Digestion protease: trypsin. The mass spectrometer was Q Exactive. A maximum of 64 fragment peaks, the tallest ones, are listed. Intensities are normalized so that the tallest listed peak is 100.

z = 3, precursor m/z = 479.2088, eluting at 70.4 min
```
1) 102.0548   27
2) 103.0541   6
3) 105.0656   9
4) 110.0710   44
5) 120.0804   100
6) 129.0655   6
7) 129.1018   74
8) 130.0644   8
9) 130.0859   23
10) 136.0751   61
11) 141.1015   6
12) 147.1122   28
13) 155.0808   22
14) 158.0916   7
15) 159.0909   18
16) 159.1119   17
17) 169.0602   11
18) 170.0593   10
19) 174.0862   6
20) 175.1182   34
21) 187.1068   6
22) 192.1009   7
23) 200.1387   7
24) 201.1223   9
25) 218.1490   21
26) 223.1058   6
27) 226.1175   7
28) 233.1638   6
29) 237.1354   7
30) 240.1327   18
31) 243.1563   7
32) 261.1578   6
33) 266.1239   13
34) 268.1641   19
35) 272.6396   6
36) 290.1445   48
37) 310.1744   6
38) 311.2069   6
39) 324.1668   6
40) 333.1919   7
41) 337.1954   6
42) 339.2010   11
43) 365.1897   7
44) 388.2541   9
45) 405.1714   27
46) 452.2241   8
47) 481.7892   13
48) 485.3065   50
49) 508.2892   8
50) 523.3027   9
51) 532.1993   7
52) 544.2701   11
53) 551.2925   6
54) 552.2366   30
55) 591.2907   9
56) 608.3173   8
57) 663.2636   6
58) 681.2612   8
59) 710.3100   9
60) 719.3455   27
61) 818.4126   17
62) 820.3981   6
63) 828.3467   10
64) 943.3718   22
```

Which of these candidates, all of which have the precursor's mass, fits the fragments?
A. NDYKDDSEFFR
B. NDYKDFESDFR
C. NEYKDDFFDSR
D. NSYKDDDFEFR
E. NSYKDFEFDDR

E - NSYKDFEFDDR.

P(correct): 99%
Peak labels: {"120.0804": "imm. F", "136.0751": "imm. Y", "290.1445": "y_2", "175.1182": "y_1", "552.2366": "y_4", "405.1714": "y_3", "102.0548": "imm. E", "943.3718": "y_7", "828.3467": "y_6", "158.0916": "y_1-NH3", "663.2636": "y_5-H2O", "174.0862": "a_2"}